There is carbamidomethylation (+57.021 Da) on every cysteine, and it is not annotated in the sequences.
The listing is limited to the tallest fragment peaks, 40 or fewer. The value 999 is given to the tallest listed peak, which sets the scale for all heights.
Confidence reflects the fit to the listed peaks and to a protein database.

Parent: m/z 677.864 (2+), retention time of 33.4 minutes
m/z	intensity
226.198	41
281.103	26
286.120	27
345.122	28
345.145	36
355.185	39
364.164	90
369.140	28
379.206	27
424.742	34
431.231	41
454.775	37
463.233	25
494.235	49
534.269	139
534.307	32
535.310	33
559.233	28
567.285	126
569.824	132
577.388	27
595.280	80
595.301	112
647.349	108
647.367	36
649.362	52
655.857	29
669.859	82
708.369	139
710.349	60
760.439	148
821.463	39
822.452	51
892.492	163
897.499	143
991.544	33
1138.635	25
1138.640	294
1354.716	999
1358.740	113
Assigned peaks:
  1354.72 p
  1138.64 y(11)
  892.49 b(9)
  760.44 y(7)
  897.50 y(8)
  534.27 y(5)
  708.37 b(7)
  569.82 y(11)^2
  567.29 b(11)-18^2
  647.35 y(6)
  364.16 y(3)
  595.28 b(6)
  821.46 b(8)
  345.15 b(4)
  991.54 b(10)
  534.31 y(10)^2
  379.21 internal-AGLH
  463.23 y(4)
Best match: TDAGLHLIAVCGK [firm, 99%]
Modified residues: only the fixed ones
Monoisotopic mass: 1353.7075 Da
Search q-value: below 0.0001
Protein: Parvulin-like PPIase (CCNA_01759, A0A0H3C8Y4)
Position in protein: 395-407
Observed mass: 1353.713 Da

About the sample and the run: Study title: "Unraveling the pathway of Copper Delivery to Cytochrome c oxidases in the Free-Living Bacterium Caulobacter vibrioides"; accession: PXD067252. The specimen is from Caulobacter vibrioides NA1000. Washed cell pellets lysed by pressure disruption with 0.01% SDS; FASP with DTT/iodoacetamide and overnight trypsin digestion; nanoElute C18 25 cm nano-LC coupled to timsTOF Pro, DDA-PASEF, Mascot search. Recorded for this sample: strain: NA1000; material: whole cells. Protease for the digest: trypsin. These spectra were measured on timsTOF Pro.